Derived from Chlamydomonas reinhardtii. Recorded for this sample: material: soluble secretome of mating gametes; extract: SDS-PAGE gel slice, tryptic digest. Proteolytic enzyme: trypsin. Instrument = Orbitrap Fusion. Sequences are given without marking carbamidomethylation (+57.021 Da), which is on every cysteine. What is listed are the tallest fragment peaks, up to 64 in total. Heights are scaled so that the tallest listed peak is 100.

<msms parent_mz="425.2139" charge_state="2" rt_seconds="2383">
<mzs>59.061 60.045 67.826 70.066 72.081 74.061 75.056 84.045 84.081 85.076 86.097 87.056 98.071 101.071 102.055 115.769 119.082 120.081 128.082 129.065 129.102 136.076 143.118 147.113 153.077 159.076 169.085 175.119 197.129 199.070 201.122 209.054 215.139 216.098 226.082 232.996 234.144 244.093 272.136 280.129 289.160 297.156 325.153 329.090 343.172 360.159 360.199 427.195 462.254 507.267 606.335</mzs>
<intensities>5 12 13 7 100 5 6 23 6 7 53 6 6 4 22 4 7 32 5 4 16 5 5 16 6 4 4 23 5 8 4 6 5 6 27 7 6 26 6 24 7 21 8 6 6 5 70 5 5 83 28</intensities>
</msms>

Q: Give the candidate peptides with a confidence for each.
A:
- ENVFANR [0.99]

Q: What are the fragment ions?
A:
y1+ +R	175.119
y2+ +N	289.160
y3+ +A	360.199
y4+ +F	507.267
y5+ +V	606.335
b2+ +EN	244.093
y2-NH3+	272.136
y3-NH3+	343.172
b2-H2O+	226.082
b3-H2O+	325.153
a1+	102.055
a2+	216.098
imm(V)	72.081
imm(E-H2O)	84.045
imm(N)	87.056
imm(F)	120.081

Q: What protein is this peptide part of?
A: Glycerol-3-phosphate dehydrogenase [NAD(+)] (CHLRE_10g421700v5, A0A2K3D977), residues 214 to 220.

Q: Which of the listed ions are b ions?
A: b2.

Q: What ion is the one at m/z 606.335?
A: The signal at m/z 606.335 corresponds to y5+, namely the last 5 residues (VFANR), charge 1+.

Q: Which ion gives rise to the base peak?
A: The peak at m/z 72.081 belongs to imm(V), i.e. the immonium ion of valine.